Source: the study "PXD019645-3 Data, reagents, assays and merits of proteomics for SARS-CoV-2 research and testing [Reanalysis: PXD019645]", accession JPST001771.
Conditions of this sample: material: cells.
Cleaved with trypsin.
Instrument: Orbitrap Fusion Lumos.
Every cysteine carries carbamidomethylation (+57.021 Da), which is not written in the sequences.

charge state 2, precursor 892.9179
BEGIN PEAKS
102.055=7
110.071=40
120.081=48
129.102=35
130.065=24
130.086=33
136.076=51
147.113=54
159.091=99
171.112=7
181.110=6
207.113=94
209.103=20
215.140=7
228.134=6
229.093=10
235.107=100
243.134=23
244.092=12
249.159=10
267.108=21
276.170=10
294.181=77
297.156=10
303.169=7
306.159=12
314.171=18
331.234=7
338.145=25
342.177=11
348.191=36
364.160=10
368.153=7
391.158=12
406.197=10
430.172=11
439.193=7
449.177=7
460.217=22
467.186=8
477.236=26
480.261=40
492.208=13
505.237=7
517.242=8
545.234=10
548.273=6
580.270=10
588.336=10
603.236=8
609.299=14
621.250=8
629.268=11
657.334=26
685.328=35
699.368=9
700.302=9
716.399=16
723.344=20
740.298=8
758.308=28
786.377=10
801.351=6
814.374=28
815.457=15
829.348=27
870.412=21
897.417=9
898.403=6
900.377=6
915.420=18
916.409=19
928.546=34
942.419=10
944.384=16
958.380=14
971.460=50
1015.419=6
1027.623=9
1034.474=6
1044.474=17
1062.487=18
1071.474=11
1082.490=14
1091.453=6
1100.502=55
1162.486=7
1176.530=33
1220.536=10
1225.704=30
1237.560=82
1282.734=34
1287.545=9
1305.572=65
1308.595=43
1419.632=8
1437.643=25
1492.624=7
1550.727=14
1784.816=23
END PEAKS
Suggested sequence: AYLEAHETFNEWFK
Est. probability: 99%
Not ruled out: none found
Monoisotopic mass: 1783.8206 Da | Intensity explained: 74% | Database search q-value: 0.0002 | Precursor neutral mass: 1783.821 Da
Marked peaks: 147.113 is y1 | 294.181 is y2 | 480.261 is y3 | 609.299 is y4 | 723.344 is y5 | 870.412 is y6 | 971.460 is y7 | 1100.502 is y8 | 1237.560 is y9 | 1308.595 is y10 | 1437.643 is y11 | 1550.727 is y12 | 235.107 is b2 | 348.191 is b3 | 477.236 is b4 | 548.273 is b5 | 685.328 is b6 | 814.374 is b7 | 915.420 is b8 | 1062.487 is b9 | 1176.530 is b10 | 1305.572 is b11 | 129.102 is y1-H2O | 130.086 is y1-NH3 | 276.170 is y2-H2O | 1082.490 is y8-H2O | 1220.536 is y9-NH3 | 1419.632 is y11-H2O | 897.417 is b8-H2O | 1044.474 is b9-H2O | 207.113 is a2 | 657.334 is a6 | 786.377 is a7 | 1784.816 is prec | 181.110 is internal-AH-CO | 209.103 is internal-AH | 215.140 is internal-LE-CO | 243.134 is internal-LE | 244.092 is internal-NE | 267.108 is internal-HE | 314.171 is internal-LEA | 338.145 is internal-EAH | 368.153 is internal-HET | 391.158 is internal-FNE | 406.197 is internal-YLE | 430.172 is internal-NEW | 439.193 is internal-AHET | 467.186 is internal-EAHE | 492.208 is internal-ETFN | 102.055 is imm(E) | 110.071 is imm(H) | 120.081 is imm(F) | 136.076 is imm(Y) | 159.091 is imm(W)